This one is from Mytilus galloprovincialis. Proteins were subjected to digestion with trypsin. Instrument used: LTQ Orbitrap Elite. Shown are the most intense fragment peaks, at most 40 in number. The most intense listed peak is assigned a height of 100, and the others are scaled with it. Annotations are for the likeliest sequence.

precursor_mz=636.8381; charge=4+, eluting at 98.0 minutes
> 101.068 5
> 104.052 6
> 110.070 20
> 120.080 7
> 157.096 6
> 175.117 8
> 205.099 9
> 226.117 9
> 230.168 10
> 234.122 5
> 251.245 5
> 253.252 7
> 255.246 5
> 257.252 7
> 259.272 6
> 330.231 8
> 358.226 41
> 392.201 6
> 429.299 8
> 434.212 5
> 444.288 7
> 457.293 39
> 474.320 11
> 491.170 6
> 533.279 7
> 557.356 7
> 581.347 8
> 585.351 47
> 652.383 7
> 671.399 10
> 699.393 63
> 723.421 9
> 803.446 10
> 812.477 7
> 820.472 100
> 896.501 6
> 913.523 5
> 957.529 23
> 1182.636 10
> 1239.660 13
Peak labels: {"175.117": "y1 +R", "444.288": "y4 +GVL", "581.347": "y5 +H", "652.383": "y6 +A", "723.421": "y7 +A", "820.472": "y8 +P", "957.529": "y9 +H", "1182.636": "y11 +PQ", "1239.660": "y12 +G", "358.226": "b1 +[TMT6plex]-Q", "457.293": "b2 +V", "585.351": "b3 +Q", "699.393": "b4 +N", "812.477": "b5 +I", "913.523": "b6 +T", "803.446": "y8-NH3", "896.501": "b6-NH3", "330.231": "a1", "429.299": "a2", "557.356": "a3", "671.399": "a4", "157.096": "internal-GV", "226.117": "internal-PQ", "434.212": "internal-QHPA", "533.279": "internal-PAAHGV", "104.052": "immonium M", "110.070": "immonium H", "120.080": "immonium F", "230.168": "intact tag"}
Candidate peptides:
  [TMT6plex]-QVQNITMNFGPQHPAAHGVLR, high, 99%
Modified residues: a TMT 6/10/11-plex tag on the N-terminus; Formula: C109[13C]4H179N34[15N]O30S; Precursor mass error: -5.9 ppm; Matched intensity: 88%; Cleavages seen: 15 of 20; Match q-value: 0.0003; Protein: Complex I-49kD (MGAL_10B067506, A0A8B6F6I0); Position in protein: 82-102; Species: Mytilus galloprovincialis; Residues the ladder does not order: M7-F9, P11-Q12, G18-L20